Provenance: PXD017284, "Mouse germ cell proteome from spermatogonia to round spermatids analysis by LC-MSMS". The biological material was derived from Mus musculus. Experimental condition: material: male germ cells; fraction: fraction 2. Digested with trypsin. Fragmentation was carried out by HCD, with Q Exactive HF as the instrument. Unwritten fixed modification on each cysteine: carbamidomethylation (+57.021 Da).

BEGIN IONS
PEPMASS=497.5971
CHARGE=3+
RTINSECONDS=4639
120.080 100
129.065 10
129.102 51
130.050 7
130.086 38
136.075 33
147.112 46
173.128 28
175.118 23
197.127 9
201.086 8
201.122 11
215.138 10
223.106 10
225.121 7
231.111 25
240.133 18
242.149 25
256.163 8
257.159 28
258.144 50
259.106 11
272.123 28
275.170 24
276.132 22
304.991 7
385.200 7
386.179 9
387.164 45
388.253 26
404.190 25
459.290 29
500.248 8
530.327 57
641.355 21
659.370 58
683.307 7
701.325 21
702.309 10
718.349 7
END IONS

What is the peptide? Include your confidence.
QFQLDSLEAALQK, secure, 99%

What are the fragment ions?
imm. F at 120.080, y6 at 659.370, y5 at 530.327, y1-H2O at 129.102, y2-NH3 at 258.144, y1 at 147.112, b3-NH3 at 387.164, y1-NH3 at 130.086, y4 at 459.290, y2-H2O at 257.159, EAA internal at 272.123, SL-CO internal at 173.128, y3 at 388.253, b3 at 404.190, QL internal at 242.149, y2 at 275.170, b2 at 276.132, y6-H2O at 641.355, b6-H2O at 701.325, b2-NH3 at 259.106, SL internal at 201.122, b6-NH3 at 702.309, b3-H2O at 386.179, b4-NH3 at 500.248, EA internal at 201.086, AAL internal at 256.163